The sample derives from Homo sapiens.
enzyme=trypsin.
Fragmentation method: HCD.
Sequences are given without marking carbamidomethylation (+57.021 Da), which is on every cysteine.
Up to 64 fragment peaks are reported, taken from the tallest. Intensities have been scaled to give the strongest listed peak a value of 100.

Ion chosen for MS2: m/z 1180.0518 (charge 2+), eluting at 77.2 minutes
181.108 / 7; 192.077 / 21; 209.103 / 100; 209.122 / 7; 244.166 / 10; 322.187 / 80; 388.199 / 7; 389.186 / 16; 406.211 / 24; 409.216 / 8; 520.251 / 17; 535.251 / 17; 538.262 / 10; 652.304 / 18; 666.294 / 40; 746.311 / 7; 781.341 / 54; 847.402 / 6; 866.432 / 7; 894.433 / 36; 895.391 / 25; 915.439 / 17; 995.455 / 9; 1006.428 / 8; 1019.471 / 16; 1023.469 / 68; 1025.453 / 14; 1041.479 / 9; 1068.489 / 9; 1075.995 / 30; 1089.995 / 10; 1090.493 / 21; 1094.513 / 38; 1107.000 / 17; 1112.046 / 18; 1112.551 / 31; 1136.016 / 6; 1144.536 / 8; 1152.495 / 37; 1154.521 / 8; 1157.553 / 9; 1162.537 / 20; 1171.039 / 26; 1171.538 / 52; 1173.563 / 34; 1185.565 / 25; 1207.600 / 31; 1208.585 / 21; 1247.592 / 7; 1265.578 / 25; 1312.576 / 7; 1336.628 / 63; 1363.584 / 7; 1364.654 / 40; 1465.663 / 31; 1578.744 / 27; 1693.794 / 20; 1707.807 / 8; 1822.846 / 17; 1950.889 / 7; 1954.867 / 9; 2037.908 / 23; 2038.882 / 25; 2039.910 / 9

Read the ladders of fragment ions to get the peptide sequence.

The precursor at m/z 1180.0518, charge 2+, has a neutral mass of 2358.089 Da.

y ions in order from the C-terminus, measured from water plus a proton (19.018):
y ion 406.211: +387.193 = an unassigned stretch
y ion 535.251: +129.040 = E
y ion 666.294: +131.043 = M
y ion 1152.495: +486.201 = an unassigned stretch
y ion 1265.578: +113.083 = L/I
y ion 1465.663: +200.085 = a gap that may be A + E (this step gives no order)
y ion 1578.744: +113.081 = L/I
y ion 1950.889: +372.145 = tentatively W + W
y ion 2037.908: +87.019 = S
Difference between MH+ and the last y ion: 321.19 = an unassigned stretch

b series from the N-terminal end, starting value H+ (1.007):
b2 209.103: +208.096 = a gap that may be A + H (this step gives no order)
b3 322.187: +113.084 = L/I
b4 409.216: +87.029 = S
b5 538.262: +129.046 = E
b6 652.304: +114.042 = N
b7 781.341: +129.037 = E
b8 894.433: +113.092 = L/I
b9 1023.469: +129.036 = E
b10 1094.513: +71.044 = A
b11 1207.600: +113.087 = L/I
b12 1336.628: +129.028 = E
b ion 1693.794: +357.166 = an unassigned stretch

Putting the steps together: [208.096]LSENELEALE[357.166]ME[387.193]. This is not a full sequence. Each L may be isoleucine.

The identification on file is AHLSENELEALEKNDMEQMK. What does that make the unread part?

AH weighs 208.096, for the gap of 208.096.
KND weighs 357.165, for the gap of 357.166.
QMK weighs 387.194, for the gap of 387.193.
Calculated mass 2358.083 Da; observed 2358.089 Da.

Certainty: 0.99
Annotated peaks:
mz,ion
406.211,y3+
535.251,y4+
666.294,y5+
1152.495,y9+
1265.578,y10+
1465.663,y12+
1578.744,y13+
1707.807,y14+
1950.889,y16+
2037.908,y17+
1019.471,y17++
1075.995,y18++
1144.536,y19++
209.103,b2+
322.187,b3+
409.216,b4+
538.262,b5+
652.304,b6+
781.341,b7+
894.433,b8+
1023.469,b9+
1094.513,b10+
1207.600,b11+
1336.628,b12+
1693.794,b15+
847.402,b15++
1041.479,b18++
1107.000,b19++
388.199,y3-H2O+
389.186,y3-NH3+
1247.592,y10-H2O+
1136.016,y19-NH3++
520.251,b5-H2O+
1006.428,b9-NH3+
181.108,a2+
866.432,a8+
1171.039,precursor-H2O++
1171.538,precursor-NH3++